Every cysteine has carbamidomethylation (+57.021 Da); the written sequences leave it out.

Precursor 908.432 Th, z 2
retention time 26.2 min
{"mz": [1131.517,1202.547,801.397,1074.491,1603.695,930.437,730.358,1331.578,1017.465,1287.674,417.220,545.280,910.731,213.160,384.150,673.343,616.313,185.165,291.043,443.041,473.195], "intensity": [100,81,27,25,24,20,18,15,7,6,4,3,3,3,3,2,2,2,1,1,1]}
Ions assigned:
  185.17 a2
  213.16 b2
  417.22 y5
  545.28 y7
  616.31 y8
  673.34 y9
  730.36 y10
  801.40 y11
  930.44 y12
  1017.47 y13
  1074.49 y14
  1131.52 y15
  1202.55 y16
  1331.58 y17
  1603.70 y21
What it could be:
1. VLAGGSEAGGSEAGGAGAGAGGR, probability 99%
Modified residues: none
Calculated mass: 1814.8507 Da
Bond coverage: 13 of 22
Organism: Chlamydomonas reinhardtii
Residues the ladder does not order: V1-L2, A3-S6, G17-A18, G19-R23

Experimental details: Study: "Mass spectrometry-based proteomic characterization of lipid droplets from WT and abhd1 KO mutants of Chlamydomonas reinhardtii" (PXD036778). Species sampled: Chlamydomonas reinhardtii. Sample details: material: isolated lipid droplets; treatment: nitrogen starvation; genotype: abhd1-2 knockout. The proteins were cleaved with trypsin. For these measurements the instrument was Q Exactive HF.